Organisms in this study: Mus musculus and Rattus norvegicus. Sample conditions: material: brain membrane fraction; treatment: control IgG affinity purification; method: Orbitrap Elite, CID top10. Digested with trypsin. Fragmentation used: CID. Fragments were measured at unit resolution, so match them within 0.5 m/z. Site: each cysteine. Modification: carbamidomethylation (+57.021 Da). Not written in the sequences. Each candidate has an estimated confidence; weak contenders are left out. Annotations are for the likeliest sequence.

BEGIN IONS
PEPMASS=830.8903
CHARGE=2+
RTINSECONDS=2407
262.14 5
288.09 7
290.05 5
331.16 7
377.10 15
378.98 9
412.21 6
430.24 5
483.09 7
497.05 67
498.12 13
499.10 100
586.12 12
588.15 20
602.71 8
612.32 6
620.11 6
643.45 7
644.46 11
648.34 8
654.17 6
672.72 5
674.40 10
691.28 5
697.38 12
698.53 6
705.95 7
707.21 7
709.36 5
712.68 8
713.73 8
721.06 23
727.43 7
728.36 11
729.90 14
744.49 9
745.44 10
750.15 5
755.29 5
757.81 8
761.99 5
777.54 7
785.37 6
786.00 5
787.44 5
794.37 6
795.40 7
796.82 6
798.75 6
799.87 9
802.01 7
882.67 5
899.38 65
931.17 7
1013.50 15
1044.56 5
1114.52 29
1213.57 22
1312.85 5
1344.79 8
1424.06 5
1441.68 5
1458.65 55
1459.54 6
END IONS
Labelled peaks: 674.40 is y6 | 899.38 is y8 | 1013.50 is y9 | 1114.52 is y10 | 1213.57 is y11 | 757.81 is y14 2+ | 262.14 is b2 | 648.34 is b6 | 1044.56 is b10 | 1344.79 is b12 | 1458.65 is b13 | 729.90 is b13 2+ | 785.37 is y7-NH3 | 331.16 is b3-H2O | 430.24 is b4-H2O | 744.49 is b7-H2O | 745.44 is b7-NH3 | 1441.68 is b13-NH3 | 1459.54 is b13 isotope
Candidates:
1) FNSVVTNPQGHYNPS - 0.99
Chemical formula: C73H105N21O24 | Monoisotopic mass: 1659.7641 Da | Specificity: one end was not made by the enzyme | Order not shown by the fragments: S3-V4, P8-Q9, H11-Y12, P14-S15